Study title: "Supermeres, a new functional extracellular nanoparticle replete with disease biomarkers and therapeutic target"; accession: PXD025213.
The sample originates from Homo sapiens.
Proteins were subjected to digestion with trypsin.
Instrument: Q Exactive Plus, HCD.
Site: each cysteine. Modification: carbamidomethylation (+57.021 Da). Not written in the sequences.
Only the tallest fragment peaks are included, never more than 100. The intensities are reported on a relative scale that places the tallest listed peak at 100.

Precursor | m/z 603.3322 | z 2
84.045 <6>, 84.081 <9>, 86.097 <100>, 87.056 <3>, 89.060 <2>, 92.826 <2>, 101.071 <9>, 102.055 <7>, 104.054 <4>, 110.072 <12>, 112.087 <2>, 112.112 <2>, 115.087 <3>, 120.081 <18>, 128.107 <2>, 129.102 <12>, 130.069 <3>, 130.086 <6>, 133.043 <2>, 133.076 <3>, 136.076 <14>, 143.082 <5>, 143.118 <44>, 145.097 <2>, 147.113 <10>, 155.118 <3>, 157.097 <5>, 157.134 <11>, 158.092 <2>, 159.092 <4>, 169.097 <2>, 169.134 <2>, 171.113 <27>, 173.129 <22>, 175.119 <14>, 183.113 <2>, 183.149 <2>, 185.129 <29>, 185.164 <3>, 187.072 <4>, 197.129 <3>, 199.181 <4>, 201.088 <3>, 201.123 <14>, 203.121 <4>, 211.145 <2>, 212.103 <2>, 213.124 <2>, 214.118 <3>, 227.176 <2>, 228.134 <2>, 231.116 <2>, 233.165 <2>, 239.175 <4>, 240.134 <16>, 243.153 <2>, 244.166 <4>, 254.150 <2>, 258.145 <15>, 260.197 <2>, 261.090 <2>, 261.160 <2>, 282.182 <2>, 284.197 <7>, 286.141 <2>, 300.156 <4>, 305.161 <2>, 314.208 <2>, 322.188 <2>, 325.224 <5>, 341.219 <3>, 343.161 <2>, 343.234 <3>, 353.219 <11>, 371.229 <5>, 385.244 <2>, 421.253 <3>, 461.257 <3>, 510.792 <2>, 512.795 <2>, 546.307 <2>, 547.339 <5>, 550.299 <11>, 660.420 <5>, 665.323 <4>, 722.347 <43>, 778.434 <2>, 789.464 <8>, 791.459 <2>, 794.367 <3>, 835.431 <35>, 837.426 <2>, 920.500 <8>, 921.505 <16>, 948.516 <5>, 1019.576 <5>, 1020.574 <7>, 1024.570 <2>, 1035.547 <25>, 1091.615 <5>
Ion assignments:
175.119  y1 +R
322.188  y2 +F
421.253  y3 +V
550.299  y4 +E
665.323  y5 +D
722.347  y6 +G
835.431  y7 +L
948.516  y8 +I
1035.547  y9 +S
171.113  b2 +AV
258.145  b3 +S
371.229  b4 +I
158.092  y1-NH3
305.161  y2-NH3
240.134  b3-H2O
353.219  b4-H2O
143.118  a2
343.234  a4
173.129  int. SI-CO
183.113  int. SI-H2O
199.181  int. IL-CO
201.123  int. SI
227.176  int. IL
284.197  int. ILG
286.141  int. LGD
314.208  int. SIL
84.045  E-H2O immonium
86.097  L/I immonium
102.055  E immonium
112.087  R-NH3 immonium
120.081  F immonium
Leading candidate: AVSILGDEVFR, 99%
PTMs: none
Elemental formula: C54H88N14O17
Theoretical neutral mass: 1204.6452 Da
Precursor mass error: +3.9 ppm
Explained intensity: 60%
Bond coverage: 9 of 10
Species: Homo sapiens
Observed mass: 1204.650 Da